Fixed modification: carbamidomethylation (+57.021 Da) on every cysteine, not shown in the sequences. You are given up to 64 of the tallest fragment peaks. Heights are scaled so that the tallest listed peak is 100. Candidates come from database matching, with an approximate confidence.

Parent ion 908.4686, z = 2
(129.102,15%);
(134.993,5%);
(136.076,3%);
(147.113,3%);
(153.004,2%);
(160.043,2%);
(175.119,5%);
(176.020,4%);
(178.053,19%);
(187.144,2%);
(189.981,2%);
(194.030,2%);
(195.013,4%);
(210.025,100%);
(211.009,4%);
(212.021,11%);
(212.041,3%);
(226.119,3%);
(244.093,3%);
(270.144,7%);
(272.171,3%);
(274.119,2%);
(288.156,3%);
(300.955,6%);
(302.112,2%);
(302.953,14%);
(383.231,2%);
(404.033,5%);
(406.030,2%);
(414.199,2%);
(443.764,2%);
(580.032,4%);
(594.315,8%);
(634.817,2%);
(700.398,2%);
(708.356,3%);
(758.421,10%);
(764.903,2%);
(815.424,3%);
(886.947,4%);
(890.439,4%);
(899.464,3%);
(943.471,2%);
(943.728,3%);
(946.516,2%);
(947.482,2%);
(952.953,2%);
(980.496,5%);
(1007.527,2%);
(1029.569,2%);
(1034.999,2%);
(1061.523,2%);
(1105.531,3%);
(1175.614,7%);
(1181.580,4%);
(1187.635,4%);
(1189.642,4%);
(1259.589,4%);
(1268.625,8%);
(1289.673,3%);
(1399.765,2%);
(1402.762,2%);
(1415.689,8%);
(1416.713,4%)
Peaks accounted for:
y_1 +R	175.119
y_9	1007.527
y_11 +SS	1181.580
y_12 +S	1268.625
y_12 2+	634.817
y_13 +F	1415.689
y_13 2+	708.356
y_14 2+ +I	764.903
y_15 2+ +T	815.424
b_3 +VST	288.156
b_3-H2O	270.144
b_4-H2O	383.231
parent-H2O 2+	899.464
Peptide candidates:
1. VSTIFSSSSCKLSGLSR, 90%
Modified residues: only the fixed ones
Monoisotopic mass: 1814.9196 Da
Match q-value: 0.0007
Observed mass: 1814.923 Da
Stretches of unproven order: V1-S2, S9-S16

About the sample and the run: Organisms in this study: Homo sapiens and Mus musculus. Digestion enzyme: trypsin. Instrument = Q Exactive.